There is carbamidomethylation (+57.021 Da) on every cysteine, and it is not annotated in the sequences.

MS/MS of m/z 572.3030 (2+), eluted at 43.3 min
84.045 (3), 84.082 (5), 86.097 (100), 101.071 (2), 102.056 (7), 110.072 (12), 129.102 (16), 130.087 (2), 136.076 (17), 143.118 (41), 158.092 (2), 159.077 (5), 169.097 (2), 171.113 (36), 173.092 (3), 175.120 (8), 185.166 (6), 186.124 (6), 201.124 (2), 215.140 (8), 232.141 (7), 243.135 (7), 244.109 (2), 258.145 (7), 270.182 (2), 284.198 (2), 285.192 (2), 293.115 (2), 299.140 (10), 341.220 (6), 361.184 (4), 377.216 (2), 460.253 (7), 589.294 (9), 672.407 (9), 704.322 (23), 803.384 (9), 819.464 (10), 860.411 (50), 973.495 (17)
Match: AVIGVDEVEGR
Confidence: very strong, 99%
Alternatives: -
Mods: none | Calculated mass: 1142.5932 Da | Precursor mass error: -1.5 ppm | Share of listed intensity explained: 71% | Bond coverage: 9 of 10 | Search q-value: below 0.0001 | Protein's organism: Paracoccus denitrificans | Neutral mass: 1142.591 Da | Residues the ladder does not order: A1-V2
Assignments:
  175.120 y1
  232.141 y2
  361.184 y3
  460.253 y4
  589.294 y5
  704.322 y6
  803.384 y7
  860.411 y8
  973.495 y9
  171.113 b2
  284.198 b3
  341.220 b4
  158.092 y1-NH3
  143.118 a2
  270.182 internal VIG
  84.045 imm. E-H2O
  86.097 imm. L/I
  102.056 imm. E

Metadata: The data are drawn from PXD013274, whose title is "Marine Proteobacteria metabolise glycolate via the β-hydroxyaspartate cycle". The sample was sourced from Paracoccus denitrificans PD1222. Conditions of this sample: strain: PD1222; material: cells; time: mid-exponential phase; extract: SDS lysate, tryptic peptides (SP3). Peptides were generated by digestion with trypsin. Instrument = Q Exactive.